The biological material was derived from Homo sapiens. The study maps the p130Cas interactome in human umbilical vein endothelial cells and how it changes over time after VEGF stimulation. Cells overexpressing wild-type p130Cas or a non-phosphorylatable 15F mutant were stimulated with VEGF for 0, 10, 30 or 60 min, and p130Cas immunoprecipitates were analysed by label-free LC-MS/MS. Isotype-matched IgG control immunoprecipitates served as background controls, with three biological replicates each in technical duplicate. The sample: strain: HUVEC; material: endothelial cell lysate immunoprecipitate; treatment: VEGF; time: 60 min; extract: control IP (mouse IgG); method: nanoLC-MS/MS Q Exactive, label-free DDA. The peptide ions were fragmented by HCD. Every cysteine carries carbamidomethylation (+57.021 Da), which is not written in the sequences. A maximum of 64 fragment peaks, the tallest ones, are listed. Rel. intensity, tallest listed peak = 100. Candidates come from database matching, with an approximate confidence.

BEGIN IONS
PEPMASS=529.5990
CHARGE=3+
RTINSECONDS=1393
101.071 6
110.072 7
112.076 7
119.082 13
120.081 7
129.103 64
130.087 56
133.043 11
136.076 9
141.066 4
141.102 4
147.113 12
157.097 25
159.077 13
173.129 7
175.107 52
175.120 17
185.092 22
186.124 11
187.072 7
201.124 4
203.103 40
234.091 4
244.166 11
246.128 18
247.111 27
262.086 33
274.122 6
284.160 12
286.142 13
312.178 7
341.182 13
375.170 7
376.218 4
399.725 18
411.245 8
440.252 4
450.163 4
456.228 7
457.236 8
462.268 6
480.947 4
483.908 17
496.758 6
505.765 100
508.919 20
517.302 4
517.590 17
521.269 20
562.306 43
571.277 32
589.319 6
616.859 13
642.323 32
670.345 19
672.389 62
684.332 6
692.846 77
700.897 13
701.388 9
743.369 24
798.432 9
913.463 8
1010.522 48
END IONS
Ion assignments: imm. H 110.072; imm. C(cam) 133.043; a2 175.107; y1 175.120; b2-H2O 185.092; b2 203.103; internal TC-CO 234.091; internal CL-CO 246.128; internal TC 262.086; internal CL 274.122; y4(2+) 286.142; y2 312.178; internal PDK 341.182; internal TCL 375.170; y6(2+) 399.725; y3 411.245; internal PDKV 440.252; y7(2+) 457.236; y8-H2O(2+) 496.758; y8(2+) 505.765; y9(2+) 562.306; y4 571.277; y10(2+) 642.323; y5 670.345; y11-NH3(2+) 684.332; y11(2+) 692.846; y12(2+) 743.369; y6 798.432; y7 913.463; y8 1010.522
Possible peptides: {"TTTCLPDKVCVHR": "99%"}
PTMs: only the fixed ones; Error: +3.0 ppm; Species: Homo sapiens; Stretches of unproven order: none